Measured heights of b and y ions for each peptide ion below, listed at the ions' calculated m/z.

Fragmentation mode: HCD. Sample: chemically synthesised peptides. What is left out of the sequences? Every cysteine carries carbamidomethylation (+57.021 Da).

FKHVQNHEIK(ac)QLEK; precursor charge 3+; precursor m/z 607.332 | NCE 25
[
147.113 (4) <y1>
276.171 (17) <b2>
413.230 (3) <b3>
446.233 (4) <b7(2+)>
510.754 (12) <b8(2+)>
512.298 (2) <b4>
517.298 (2) <y4>
533.798 (3) <y8(2+)>
567.296 (3) <b9(2+)>
590.820 (2) <y9(2+)>
652.349 (2) <b10(2+)>
654.849 (5) <y10(2+)>
687.404 (5) <y5>
704.383 (20) <y11(2+)>
716.378 (5) <b11(2+)>
754.399 (1) <b6>
772.920 (100) <b12(2+)>
800.488 (9) <y6>
836.960 (2) <y13(2+)>
837.442 (10) <b13(2+)>
929.530 (4) <y7>
]

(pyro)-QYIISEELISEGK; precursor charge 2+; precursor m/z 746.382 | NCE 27
[
147.113 (4) <y1>
204.134 (11) <y2>
333.177 (6) <y3>
388.187 (44) <b3>
420.209 (41) <y4>
501.271 (22) <b4>
533.293 (12) <y5>
552.793 (5) <y10(2+)>
588.303 (9) <b5>
646.377 (10) <y6>
717.345 (2) <b6>
775.420 (17) <y7>
846.388 (11) <b7>
904.462 (23) <y8>
959.472 (5) <b8>
991.494 (100) <y9>
1104.578 (21) <y10>
]

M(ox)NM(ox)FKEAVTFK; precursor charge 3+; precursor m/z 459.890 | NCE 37
[
147.113 (100) <y1>
198.118 (2) <y3(2+)>
247.652 (2) <y4(2+)>
262.086 (17) <b2>
294.181 (72) <y2>
395.229 (84) <y3>
409.121 (11) <b3>
411.740 (6) <y7(2+)>
485.274 (5) <y8(2+)>
494.297 (26) <y4>
556.189 (3) <b4>
558.792 (3) <y9(2+)>
565.334 (32) <y5>
694.377 (33) <y6>
822.472 (10) <y7>
969.540 (5) <y8>
]